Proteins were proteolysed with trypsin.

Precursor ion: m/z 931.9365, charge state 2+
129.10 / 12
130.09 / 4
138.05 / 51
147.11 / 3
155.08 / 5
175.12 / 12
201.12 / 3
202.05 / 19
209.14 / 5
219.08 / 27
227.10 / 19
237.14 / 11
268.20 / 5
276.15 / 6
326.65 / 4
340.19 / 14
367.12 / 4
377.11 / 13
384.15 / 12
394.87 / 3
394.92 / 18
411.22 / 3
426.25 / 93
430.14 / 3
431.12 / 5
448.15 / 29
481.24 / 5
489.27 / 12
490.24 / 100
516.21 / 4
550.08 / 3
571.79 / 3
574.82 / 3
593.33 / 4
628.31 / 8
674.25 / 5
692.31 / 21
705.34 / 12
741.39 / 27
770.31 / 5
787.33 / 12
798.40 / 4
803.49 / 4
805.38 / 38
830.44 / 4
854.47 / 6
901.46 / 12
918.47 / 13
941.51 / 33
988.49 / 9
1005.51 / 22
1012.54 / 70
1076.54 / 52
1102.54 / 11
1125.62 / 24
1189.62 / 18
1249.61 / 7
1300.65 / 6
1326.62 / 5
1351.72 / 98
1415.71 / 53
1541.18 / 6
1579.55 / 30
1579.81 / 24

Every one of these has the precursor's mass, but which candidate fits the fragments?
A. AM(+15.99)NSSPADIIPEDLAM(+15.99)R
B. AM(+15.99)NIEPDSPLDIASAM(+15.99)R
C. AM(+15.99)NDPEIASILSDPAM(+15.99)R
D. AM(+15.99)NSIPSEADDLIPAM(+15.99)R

Answer: C
Totals of matched b and y ions: 2 for A, 4 for B, 13 for C and 3 for D.

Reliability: 99%
Matched peaks: 155.08 [b2-CH4SO], 175.12 [y1], 219.08 [b2], 340.19 [PEI internal], 377.11 [M(+15.99)ND internal], 384.15 [b4-CH4SO], 411.22 [PEIA internal], 426.25 [y4-CH4SO], 430.14 [b4-H2O], 431.12 [b4-NH3], 448.15 [b4], 490.24 [y4], 628.31 [y6-CH4SO], 674.25 [b6], 692.31 [y6], 741.39 [y7-CH4SO], 770.31 [b7-NH3], 787.33 [b7], 805.38 [y7], 854.47 [y8-CH4SO], 901.46 [y8-NH3], 918.47 [y8], 941.51 [y9-CH4SO], 988.49 [y9-NH3], 1005.51 [y9], 1012.54 [y10-CH4SO], 1076.54 [y10], 1125.62 [y11-CH4SO], 1189.62 [y11], 1300.65 [y12-H2O], 1351.72 [y13-CH4SO], 1415.71 [y13]